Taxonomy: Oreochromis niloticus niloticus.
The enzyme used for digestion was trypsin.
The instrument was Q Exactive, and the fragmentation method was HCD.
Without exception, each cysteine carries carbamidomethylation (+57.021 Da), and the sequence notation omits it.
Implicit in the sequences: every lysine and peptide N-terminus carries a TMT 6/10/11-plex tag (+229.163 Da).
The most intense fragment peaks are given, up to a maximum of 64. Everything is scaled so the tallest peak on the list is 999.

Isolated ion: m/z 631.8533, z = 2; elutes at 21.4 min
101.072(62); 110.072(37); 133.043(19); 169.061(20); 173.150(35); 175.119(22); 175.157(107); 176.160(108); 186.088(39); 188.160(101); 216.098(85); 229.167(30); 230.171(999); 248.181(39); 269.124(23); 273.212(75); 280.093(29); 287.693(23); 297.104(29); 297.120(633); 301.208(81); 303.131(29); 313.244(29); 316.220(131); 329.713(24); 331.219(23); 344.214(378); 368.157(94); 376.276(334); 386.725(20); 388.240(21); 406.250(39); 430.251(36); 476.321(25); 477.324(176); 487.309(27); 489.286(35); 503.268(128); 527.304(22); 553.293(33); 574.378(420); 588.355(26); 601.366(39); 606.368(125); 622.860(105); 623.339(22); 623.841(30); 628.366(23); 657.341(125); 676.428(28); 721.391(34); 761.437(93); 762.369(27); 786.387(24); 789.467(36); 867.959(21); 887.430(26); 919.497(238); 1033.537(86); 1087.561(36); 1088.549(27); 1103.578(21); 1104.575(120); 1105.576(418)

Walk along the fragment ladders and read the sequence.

Converting the precursor at m/z 631.8533 (2+) to neutral mass gives 1261.692 Da.

The y series goes from the C-terminus, and its starting value is water plus a proton (19.018):
y1 376.276: +357.258 = K(+229.16)
y2 477.324: +101.048 = T
y3 606.368: +129.044 = E
y4 721.391: +115.023 = D
y6 919.497: +198.106 = a gap that may be P + T (this step gives no order)
The whole peptide (MH+) lies 343.20 above the last y ion, matching N with the terminal +229.16

b series, read from the N-terminus, starting from a proton (1.007):
b1 344.214: +343.207 = N with the terminal +229.16
b 657.341: +313.127 = a gap, not read here
b 786.387: +129.046 = E
b 887.430: +101.043 = T
Spacing between the final b ion and MH+ minus water: 357.26 = K(+229.16)

Partial sequence: N<gap 198.106>DETK.

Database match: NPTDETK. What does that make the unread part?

Gap 198.106 -> PT (198.100)
Whole peptide: calculated 1261.692 Da, measured 1261.692.

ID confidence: 0.98
Ion assignments: 376.276 -> y1, 477.324 -> y2, 606.368 -> y3, 721.391 -> y4, 919.497 -> y6, 344.214 -> b1, 657.341 -> b4, 786.387 -> b5, 887.430 -> b6, 588.355 -> y3-H2O, 316.220 -> a1, 623.339 -> prec-NH3++, 230.171 -> intact tag, 623.841 -> prec-NH3++ 13C